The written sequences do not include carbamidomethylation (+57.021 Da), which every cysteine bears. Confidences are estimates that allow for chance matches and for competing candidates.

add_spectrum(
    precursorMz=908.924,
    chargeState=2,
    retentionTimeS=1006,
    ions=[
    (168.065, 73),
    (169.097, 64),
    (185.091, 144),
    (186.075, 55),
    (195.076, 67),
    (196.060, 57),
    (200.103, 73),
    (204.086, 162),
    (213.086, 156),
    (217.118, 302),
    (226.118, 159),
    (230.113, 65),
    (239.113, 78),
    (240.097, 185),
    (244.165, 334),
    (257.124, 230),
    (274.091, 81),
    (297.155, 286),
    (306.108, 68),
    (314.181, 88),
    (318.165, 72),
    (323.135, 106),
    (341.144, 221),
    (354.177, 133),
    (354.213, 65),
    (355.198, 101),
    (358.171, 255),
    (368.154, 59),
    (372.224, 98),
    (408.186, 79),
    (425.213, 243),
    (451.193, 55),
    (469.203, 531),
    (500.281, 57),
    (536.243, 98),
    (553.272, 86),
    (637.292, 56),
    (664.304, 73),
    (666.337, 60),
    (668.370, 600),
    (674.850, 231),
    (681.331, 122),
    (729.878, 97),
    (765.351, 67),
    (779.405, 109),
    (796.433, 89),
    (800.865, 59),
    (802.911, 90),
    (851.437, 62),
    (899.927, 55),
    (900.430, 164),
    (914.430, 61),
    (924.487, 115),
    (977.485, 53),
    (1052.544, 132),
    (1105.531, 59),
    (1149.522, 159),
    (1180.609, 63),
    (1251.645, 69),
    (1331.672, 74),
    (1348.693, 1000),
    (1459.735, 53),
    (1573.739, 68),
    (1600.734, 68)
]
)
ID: AAQQAASSSGQGQQAQTPT [0.45]
Peaks accounted for: {"y2": 217.118, "y3": 318.165, "b17": 1600.734, "parent-18^2+": 899.927}

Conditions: Enzymatic digestion was performed using trypsin. Fragmentation = HCD.